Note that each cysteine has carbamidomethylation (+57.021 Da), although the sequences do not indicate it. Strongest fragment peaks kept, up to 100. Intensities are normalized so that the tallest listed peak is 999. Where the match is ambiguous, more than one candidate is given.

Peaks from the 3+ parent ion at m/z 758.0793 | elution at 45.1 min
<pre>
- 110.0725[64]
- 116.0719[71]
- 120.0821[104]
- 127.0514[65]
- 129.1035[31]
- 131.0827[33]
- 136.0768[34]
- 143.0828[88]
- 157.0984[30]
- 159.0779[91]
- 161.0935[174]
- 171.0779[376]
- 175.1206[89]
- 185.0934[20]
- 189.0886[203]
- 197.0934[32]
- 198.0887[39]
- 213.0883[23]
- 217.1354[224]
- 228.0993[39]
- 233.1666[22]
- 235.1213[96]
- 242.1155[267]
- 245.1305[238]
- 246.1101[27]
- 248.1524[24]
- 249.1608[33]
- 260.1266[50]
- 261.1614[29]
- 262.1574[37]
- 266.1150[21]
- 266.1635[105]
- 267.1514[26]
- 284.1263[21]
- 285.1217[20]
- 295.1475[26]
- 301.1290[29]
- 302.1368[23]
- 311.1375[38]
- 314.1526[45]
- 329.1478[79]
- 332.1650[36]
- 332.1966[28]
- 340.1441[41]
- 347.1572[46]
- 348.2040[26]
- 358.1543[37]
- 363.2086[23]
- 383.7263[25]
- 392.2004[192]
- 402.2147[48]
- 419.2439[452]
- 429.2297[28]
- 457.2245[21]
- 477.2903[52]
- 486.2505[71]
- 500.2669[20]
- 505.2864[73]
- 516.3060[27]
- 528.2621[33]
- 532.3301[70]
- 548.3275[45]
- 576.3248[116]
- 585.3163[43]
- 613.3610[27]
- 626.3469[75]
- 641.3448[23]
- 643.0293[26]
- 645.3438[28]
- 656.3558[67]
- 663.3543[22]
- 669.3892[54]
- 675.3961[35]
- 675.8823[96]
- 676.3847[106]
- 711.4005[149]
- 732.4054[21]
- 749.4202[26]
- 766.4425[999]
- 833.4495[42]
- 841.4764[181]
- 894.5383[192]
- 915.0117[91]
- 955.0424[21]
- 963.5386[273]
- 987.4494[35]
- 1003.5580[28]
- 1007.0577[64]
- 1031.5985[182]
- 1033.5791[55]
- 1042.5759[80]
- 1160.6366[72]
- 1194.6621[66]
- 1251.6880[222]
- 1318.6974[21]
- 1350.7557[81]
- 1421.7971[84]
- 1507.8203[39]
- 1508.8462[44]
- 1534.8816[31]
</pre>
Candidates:
1) TSASPFFLAVGYHKPHIPFR - high, 99%
Chemical formula: C110H158N28O25
Theoretical neutral mass: 2271.1953 Da
Mass error: +9.1 ppm
Explained intensity: 84%
Source protein: Iduronate 2-sulfatase (IDS, P22304)
Observed mass: 2271.216 Da
Order not fixed by the main ion series: T1-S2, P18-F19
Fragment ions:
766.4425,y6
419.2439,y3
171.0779,b2-H2O
963.5386,y16²⁺
242.1155,b3-H2O
245.1305,int(PF)
217.1354,int(PF-CO)
1251.6880,y10
189.0886,b2
392.2004,int(PFF)
894.5383,y7
1031.5985,y8
841.4764,y14²⁺
161.0935,a2
711.4005,y12²⁺
576.3248,int(PFFLA)
676.3847,y11²⁺ M+1
266.1635,int(HK)
120.0821,immonium F
235.1213,int(PH)
675.8823,y11²⁺
915.0117,y15²⁺
159.0779,int(SA)
175.1206,y1
1421.7971,y12
1350.7557,y11
1042.5759,y18²⁺
329.1478,b4-H2O
626.3469,y10²⁺
505.2864,int(PFFL)
486.2505,int(GYHK)
532.3301,y4
1194.6621,y9
110.0725,immonium H
1007.0577,y17²⁺
1033.5791,y18-H2O²⁺
669.3892,y5
260.1266,b3
402.2147,y3-NH3
347.1572,b4
314.1526,int(SPF-H2O)
228.0993,int(SAS-H2O)
358.1543,int(GYH)
332.1650,int(SPF)
675.3961,int(PFFLAV)
136.0768,immonium Y
131.0827,int(SA-CO)
129.1035,int(VG-CO)
1534.8816,y13
157.0984,int(VG)
261.1614,int(FL)
429.2297,int(YHK)
246.1101,int(SAS)
516.3060,y8²⁺
267.1514,int(FF-CO)
749.4202,y6-NH3
295.1475,int(FF)
348.2040,int(PHI)
383.7263,y6²⁺
233.1666,int(FL-CO)
457.2245,int(VGYH)
185.0934,int(SP)

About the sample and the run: Organism(s): Homo sapiens. The proteins were cleaved with trypsin. Fragmentation = HCD.